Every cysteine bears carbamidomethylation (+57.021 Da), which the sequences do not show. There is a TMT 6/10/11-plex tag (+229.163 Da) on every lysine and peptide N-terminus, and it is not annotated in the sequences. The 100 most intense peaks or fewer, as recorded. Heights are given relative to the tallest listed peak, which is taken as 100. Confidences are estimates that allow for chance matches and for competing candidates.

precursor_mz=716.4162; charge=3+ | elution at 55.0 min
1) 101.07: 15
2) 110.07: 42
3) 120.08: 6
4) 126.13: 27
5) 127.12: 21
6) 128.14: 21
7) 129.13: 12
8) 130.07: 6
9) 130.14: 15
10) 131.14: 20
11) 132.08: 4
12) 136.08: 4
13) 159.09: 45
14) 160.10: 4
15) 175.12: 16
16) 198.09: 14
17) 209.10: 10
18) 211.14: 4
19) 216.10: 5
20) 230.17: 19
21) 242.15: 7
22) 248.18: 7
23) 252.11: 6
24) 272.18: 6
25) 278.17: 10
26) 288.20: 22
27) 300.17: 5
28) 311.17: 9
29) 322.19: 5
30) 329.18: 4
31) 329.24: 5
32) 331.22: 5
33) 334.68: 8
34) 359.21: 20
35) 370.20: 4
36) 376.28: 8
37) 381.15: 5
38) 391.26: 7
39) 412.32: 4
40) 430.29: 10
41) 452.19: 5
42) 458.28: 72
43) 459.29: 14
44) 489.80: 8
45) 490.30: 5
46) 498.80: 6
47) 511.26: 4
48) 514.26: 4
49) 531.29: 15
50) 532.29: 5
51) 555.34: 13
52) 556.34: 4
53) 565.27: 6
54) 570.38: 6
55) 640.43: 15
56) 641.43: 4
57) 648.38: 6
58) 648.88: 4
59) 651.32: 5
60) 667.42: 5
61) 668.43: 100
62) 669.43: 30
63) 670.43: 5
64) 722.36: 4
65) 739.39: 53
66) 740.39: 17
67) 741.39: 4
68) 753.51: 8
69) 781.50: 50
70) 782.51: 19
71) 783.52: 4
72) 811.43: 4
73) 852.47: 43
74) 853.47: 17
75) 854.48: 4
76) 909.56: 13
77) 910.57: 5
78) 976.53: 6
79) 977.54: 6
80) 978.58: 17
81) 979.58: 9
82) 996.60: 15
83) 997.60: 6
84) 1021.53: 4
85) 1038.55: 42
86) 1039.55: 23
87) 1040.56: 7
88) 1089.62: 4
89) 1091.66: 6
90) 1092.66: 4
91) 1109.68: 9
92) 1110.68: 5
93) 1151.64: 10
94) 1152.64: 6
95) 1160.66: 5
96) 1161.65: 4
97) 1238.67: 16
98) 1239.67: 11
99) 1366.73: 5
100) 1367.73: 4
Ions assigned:
175.12  y(1) +R
288.20  y(2) +I
531.29  y(4) +NE
334.68  y(5)++ +H
739.39  y(6) +A
370.20  y(6)++
852.47  y(7) +L
1038.55  y(8) +W
1151.64  y(9) +L
1238.67  y(10) +S
1366.73  y(11) +Q
359.21  b(1) +E
458.28  b(2) +V
555.34  b(3) +P
781.50  b(5) +LL
909.56  b(6) +Q
996.60  b(7) +S
1109.68  b(8) +L
514.26  y(4)-NH3
651.32  y(5)-NH3
722.36  y(6)-NH3
1021.53  y(8)-NH3
511.26  y(8)-NH3++
978.58  b(7)-H2O
1091.66  b(8)-H2O
331.22  a(1)
430.29  a(2)
753.51  a(5)
198.09  int(QS-H2O)
209.10  int(AH)
211.14  int(PL)
216.10  int(QS)
242.15  int(LQ)
252.11  int(HN)
272.18  int(LW-CO)
300.17  int(LW)
311.17  int(LQS-H2O)
322.19  int(LAH)
329.18  int(LQS)
381.15  int(HNE)
452.19  int(AHNE)
101.07  imm(Q)
110.07  imm(H)
159.09  imm(W)
230.17  whole tag
126.13  tag reporter
127.12  tag reporter
128.14  tag reporter
129.13  tag reporter
130.14  tag reporter
131.14  tag reporter
160.10  imm(W) isotope
459.29  b(2) isotope
532.29  y(4) isotope
556.34  b(3) isotope
740.39  y(6) isotope
741.39  y(6) 2nd isotope
782.51  b(5) isotope
783.52  b(5) 2nd isotope
853.47  y(7) isotope
854.48  y(7) 2nd isotope
910.57  b(6) isotope
979.58  b(7)-H2O isotope
997.60  b(7) isotope
1039.55  y(8) isotope
1040.56  y(8) 2nd isotope
1092.66  b(8)-H2O isotope
1110.68  b(8) isotope
1152.64  y(9) isotope
1239.67  y(10) isotope
1367.73  y(11) isotope
Top candidate: EVPLLQSLWLAHNEIR (99%)
Chemical formula: C96[13C]4H160N25[15N]O26
Mass error: +7.7 ppm
Share of listed intensity explained: 77%
Bond coverage: 13 of 15
Protein's organism: Homo sapiens

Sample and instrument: The sample analysed here came from Homo sapiens. Sample details: run type: fraction series; material: synovial tissue; mixed groups: rheumatoid arthritis pools and osteoarthritis pools; extract: high pH reversed-phase peptide fraction. Cleaved with trypsin. Mass spectrometer Q Exactive, fragmentation HCD.